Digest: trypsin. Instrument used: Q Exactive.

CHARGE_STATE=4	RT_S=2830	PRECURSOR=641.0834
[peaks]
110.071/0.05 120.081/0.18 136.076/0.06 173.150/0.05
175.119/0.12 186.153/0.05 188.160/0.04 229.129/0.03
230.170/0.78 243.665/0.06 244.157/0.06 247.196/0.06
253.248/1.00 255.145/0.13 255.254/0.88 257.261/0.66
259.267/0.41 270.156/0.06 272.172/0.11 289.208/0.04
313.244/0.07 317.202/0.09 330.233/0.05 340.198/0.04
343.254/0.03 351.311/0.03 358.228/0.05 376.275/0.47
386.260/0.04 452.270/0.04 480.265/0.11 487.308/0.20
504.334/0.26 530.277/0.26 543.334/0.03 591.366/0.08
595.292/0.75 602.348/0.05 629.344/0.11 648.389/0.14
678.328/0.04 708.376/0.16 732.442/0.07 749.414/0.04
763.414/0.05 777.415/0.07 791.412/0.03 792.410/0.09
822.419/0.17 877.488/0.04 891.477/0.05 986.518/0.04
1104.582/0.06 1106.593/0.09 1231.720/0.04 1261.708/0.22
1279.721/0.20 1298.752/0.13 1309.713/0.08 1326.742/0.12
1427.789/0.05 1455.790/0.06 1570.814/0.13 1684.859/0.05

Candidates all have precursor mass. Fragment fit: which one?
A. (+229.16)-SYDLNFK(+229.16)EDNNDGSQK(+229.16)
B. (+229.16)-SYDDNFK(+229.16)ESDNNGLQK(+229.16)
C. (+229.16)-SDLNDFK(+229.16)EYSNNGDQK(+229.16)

A fits best. The b and y ion matches total 14 for A, 6 for B and 4 for C.

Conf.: 99%
Interpreted peaks:
376.28 → y1
504.33 → y2
591.37 → y3
648.39 → y4
763.41 → y5
317.20 → b1
480.27 → b2
595.29 → b3
708.38 → b4
822.42 → b5
1326.74 → b7
1455.79 → b8
1570.81 → b9
1684.86 → b10
487.31 → y2-17
244.16 → y2-17^2
1309.71 → b7-17
289.21 → a1
452.27 → a2
1298.75 → a7
1427.79 → a8
120.08 → immonium F
136.08 → immonium Y
230.17 → whole tag